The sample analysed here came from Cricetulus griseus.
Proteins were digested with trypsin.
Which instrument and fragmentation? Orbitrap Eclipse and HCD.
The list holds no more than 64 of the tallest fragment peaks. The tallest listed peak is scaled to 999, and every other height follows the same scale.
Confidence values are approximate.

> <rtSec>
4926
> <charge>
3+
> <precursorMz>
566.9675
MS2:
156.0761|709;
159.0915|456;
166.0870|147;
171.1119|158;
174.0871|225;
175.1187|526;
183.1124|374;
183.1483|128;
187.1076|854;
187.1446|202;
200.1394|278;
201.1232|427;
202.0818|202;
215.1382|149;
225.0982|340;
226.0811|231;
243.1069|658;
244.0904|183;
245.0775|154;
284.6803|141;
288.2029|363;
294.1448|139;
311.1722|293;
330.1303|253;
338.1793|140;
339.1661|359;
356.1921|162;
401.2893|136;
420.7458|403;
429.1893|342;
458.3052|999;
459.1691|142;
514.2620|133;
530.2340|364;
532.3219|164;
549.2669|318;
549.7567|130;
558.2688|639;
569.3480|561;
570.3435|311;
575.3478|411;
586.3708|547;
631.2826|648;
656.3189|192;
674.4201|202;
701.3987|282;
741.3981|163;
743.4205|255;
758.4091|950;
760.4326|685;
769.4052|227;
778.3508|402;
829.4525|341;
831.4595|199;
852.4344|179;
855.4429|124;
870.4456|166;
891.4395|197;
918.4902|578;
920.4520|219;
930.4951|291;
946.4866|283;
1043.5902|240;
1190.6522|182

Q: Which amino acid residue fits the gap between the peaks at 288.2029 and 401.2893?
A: The residue mass of leucine or isoleucine (L/I) is 113.0841, which matches the gap of 113.0864.

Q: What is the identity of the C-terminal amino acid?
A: R, that is, arginine.

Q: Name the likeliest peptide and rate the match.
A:
- NSGLHFLTAGDQGILR, probability 99%

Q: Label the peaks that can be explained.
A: 175.1187 (y_1), 288.2029 (y_2), 401.2893 (y_3), 458.3052 (y_4), 586.3708 (y_5), 701.3987 (y_6), 758.4091 (y_7), 829.4525 (y_8), 930.4951 (y_9), 1043.5902 (y_10), 1190.6522 (y_11), 202.0818 (b_2), 656.3189 (b_6), 769.4052 (b_7), 870.4456 (b_8), 569.3480 (y_5-NH3), 741.3981 (y_7-NH3), 852.4344 (b_8-H2O), 174.0871 (a_2), 244.0904 (internal-AGD)

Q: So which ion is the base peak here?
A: m/z: 458.3052 | Ion: y_4 | Description: the last 4 residues (GILR), charge 1+